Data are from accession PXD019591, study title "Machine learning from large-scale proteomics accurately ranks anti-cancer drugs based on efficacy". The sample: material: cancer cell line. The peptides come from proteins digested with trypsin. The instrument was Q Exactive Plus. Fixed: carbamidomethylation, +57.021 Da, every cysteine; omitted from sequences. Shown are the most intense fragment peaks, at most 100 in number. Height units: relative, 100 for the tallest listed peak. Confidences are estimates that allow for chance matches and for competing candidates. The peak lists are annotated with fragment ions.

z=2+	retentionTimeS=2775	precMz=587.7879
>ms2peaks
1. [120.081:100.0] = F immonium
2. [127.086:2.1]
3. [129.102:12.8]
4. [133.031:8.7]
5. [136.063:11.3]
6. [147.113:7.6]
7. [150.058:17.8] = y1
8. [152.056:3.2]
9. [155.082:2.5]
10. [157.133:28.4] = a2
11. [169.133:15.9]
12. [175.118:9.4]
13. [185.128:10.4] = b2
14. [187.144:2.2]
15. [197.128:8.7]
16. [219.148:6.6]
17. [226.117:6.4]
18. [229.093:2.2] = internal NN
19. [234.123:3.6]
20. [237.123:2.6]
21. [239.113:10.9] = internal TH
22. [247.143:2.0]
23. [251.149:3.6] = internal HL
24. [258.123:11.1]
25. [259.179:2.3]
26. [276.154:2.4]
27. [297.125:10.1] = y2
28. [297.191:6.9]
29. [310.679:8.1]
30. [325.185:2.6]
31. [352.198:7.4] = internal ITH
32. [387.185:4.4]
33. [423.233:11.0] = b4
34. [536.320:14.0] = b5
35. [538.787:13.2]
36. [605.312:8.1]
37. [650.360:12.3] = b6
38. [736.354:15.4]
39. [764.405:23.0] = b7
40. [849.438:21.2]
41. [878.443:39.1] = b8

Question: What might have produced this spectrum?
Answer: AITHLNNNFM
Match confidence: high

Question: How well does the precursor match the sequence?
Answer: m/z (calc) = 587.7873; error = +1.0 ppm.

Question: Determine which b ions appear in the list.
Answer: b2, b4, b5, b6, b7 and b8.

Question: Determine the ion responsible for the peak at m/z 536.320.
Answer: The ion b5 accounts for m/z 536.320: the first 5 residues (AITHL), charge 1+.

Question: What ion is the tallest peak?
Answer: m/z 120.081 corresponds to F immonium, i.e. the immonium ion of phenylalanine.